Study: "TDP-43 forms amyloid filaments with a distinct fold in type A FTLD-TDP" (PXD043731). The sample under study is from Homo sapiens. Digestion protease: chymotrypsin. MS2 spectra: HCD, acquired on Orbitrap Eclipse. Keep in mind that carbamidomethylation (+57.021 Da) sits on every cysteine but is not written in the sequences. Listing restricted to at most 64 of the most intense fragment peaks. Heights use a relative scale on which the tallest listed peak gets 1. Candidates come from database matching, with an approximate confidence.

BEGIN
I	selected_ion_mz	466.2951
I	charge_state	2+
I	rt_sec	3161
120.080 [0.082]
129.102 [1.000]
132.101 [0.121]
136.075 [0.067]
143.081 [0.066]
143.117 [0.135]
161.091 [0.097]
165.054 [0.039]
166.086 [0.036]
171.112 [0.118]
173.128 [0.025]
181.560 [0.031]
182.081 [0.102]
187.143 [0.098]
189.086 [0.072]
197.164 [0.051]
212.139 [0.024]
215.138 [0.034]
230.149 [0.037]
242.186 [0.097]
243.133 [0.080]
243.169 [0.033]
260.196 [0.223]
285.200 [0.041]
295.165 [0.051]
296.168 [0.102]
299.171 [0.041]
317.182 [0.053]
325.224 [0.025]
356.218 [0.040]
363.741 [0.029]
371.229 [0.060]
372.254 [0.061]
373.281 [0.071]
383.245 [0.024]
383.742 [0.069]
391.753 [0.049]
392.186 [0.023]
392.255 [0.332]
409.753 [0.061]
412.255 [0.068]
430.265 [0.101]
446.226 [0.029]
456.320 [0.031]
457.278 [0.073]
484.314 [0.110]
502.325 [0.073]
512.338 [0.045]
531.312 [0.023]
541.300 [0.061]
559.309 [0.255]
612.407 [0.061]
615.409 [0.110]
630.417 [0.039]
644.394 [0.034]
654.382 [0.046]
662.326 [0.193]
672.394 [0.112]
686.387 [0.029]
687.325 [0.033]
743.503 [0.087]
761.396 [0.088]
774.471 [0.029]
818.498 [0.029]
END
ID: STKIEIKL
Estimated confidence: almost certain
Next best: none
Elemental formula: C42H78N10O13
Theoretical neutral mass: 930.5750 Da
Precursor error: +0.7 ppm
Matched intensity: 37%
Backbone bonds with an ion: 6 of 7
Species: Homo sapiens
Order not fixed by the main ion series: S1-T2
Peak identities:
132.101,y1
161.091,a2
189.086,b2
242.186,y2-H2O
243.169,y2-NH3
260.196,y2
299.171,b3-H2O
317.182,b3
356.218,int. IEI
363.741,y6-NH3++
371.229,int. KIE
372.254,y6++
373.281,y3
412.255,b4-H2O
430.265,b4
484.314,y4-H2O
502.325,y4
531.312,a5
541.300,b5-H2O
559.309,b5
615.409,y5
644.394,a6
654.382,b6-H2O
672.394,b6
743.503,y6